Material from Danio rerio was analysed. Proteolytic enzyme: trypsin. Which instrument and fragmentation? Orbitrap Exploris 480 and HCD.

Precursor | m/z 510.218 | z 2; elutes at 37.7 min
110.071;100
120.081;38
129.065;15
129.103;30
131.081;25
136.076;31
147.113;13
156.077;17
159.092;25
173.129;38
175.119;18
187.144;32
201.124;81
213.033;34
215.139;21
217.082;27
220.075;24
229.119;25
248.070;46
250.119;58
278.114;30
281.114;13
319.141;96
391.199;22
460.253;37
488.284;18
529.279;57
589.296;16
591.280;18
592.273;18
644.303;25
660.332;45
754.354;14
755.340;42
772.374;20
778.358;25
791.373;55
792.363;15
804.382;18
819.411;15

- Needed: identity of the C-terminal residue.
  Y, tyrosine.

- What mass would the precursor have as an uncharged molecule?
  1018.421 Da, which is the difference m/z − 1.00728 multiplied by 2.

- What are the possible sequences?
    SC(+57.02)QDPIHY - secure, 99%

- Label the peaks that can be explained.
  319.14 is y_2 | 529.28 is y_4 | 644.30 is y_5 | 248.07 is b_2 | 754.35 is y_6-H2O | 755.34 is y_6-NH3 | 220.08 is a_2 | 110.07 is immonium H | 136.08 is immonium Y

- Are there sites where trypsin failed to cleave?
  Missed sites: 0.

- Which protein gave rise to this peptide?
  Cystatin-B (cst14b.1, A0A2R8QDV2), residues 93 to 100.

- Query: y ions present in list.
  y2, y4 and y5.